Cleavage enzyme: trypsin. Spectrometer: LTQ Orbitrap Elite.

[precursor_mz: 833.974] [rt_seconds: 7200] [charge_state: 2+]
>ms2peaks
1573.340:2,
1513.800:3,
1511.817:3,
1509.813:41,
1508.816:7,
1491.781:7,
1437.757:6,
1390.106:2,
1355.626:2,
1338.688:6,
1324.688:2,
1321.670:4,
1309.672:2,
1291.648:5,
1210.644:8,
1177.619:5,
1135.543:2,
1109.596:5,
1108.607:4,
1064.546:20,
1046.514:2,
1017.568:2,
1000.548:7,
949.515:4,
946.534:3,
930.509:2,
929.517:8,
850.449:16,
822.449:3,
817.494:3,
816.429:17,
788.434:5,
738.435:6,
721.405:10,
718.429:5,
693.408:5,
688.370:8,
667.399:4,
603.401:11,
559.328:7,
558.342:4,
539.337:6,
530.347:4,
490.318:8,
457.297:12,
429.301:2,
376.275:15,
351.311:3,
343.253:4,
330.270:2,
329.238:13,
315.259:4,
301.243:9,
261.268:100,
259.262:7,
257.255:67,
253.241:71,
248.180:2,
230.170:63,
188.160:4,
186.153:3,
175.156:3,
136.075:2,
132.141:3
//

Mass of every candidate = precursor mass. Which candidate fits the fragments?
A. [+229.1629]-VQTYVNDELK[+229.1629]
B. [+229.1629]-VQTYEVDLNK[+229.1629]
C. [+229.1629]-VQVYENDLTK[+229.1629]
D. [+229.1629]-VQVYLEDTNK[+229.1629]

The peptide is [+229.1629]-VQTYEVDLNK[+229.1629] (B).

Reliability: near certain
Fragment matches: 136.075 [imm Y], 230.170 [cleaved tag], 301.243 [a1], 329.238 [b1], 376.275 [y1], 429.301 [a2], 457.297 [b2], 490.318 [y2], 530.347 [a3], 558.342 [b3], 603.401 [y3], 693.408 [a4], 718.429 [y4], 721.405 [b4], 817.494 [y5], 822.449 [a5], 850.449 [b5], 929.517 [y6-17], 946.534 [y6], 949.515 [b6], 1064.546 [b7], 1109.596 [y7], 1177.619 [b8], 1210.644 [y8], 1291.648 [b9], 1321.670 [y9-17], 1338.688 [y9]